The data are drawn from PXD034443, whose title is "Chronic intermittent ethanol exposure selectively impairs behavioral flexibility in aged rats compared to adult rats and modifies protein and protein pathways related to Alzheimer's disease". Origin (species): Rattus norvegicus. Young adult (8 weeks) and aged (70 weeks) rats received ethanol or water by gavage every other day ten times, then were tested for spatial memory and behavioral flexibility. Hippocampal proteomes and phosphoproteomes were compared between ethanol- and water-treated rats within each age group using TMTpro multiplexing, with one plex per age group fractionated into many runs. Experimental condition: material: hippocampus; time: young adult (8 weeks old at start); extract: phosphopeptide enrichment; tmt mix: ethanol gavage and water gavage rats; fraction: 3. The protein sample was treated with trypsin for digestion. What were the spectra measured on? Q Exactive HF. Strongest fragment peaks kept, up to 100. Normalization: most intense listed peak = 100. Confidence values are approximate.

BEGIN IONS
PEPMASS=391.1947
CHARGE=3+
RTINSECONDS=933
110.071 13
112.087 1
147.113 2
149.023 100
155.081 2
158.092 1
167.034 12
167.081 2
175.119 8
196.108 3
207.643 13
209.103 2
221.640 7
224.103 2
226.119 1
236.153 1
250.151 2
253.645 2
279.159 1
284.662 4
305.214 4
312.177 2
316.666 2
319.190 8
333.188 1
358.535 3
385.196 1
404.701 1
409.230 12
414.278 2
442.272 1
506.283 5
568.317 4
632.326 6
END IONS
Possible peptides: {"[TMTpro]-HGS[Phospho]PPHR": "high, 99%"}
Modifications: a TMTpro tag on the N-terminus and phosphorylation on S3; Explained intensity: 35%; Protein's organism: Rattus norvegicus; Order not shown by the fragments: none
Peaks accounted for:
110.07,imm(H)
112.09,imm(R-NH3)
158.09,y1-NH3
175.12,y1
221.64,b1²⁺
250.15,b2²⁺
253.65,y4²⁺
284.66,b3-H3PO4²⁺
305.21,cleaved tag
312.18,y2
316.67,y6-H3PO4²⁺
333.19,b4-H3PO4²⁺
358.54,parent-H3PO4³⁺
409.23,y3
414.28,a1
442.27,b1
506.28,y4
568.32,b3-H3PO4
632.33,y6-H3PO4